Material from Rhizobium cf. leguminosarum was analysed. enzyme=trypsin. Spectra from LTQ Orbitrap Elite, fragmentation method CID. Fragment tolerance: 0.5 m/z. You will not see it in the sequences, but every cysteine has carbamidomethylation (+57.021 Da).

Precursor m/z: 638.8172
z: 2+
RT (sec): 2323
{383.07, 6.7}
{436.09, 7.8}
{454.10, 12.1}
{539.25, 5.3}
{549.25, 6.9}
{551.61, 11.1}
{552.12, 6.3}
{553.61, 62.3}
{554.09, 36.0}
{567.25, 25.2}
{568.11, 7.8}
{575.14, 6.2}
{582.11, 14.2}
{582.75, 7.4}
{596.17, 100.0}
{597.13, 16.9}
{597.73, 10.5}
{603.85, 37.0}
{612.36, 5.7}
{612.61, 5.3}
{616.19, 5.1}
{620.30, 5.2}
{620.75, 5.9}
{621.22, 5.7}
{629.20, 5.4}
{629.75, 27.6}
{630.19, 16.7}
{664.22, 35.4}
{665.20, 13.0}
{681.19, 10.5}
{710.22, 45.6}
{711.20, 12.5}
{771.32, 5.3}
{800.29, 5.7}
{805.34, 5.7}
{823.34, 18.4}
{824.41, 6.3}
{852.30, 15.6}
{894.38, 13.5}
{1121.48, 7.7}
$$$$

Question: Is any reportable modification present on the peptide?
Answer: No modification to report.

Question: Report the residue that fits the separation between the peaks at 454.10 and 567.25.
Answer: Between the peaks lies a gap of 113.15, matching leucine or isoleucine (L/I), for which the residue mass is 113.08.

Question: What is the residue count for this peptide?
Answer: 13 residues.

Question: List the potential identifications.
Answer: LGPDALNPGSQAH (almost certain)

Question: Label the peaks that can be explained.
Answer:
383.07	b4
436.09	b5-H2O
454.10	b5
539.25	a6
549.25	b6-H2O
553.61	y11++
567.25	b6
568.11	b6 M+1
582.11	y12++
596.17	y6
597.13	y6 M+1
629.75	precursor-H2O++
664.22	b7-NH3
665.20	b7-NH3 M+1
681.19	b7
710.22	y7
711.20	y7 M+1
805.34	y8-H2O
823.34	y8
824.41	y8 M+1
894.38	y9
1121.48	b12

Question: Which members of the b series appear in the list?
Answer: b4, b5, b6, b7 and b12.

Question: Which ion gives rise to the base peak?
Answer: At m/z 596.17: y6, corresponding to the last 6 residues (PGSQAH), charge 1+.

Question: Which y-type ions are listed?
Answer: y6, y7, y8, y9, y11 and y12.

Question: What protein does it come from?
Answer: Energy-dependent translational throttle protein EttA (ettA, A0A179BY51, Rhizobium leguminosarum), residues 532 to 544; the same sequence is also encoded elsewhere (other genes: 2).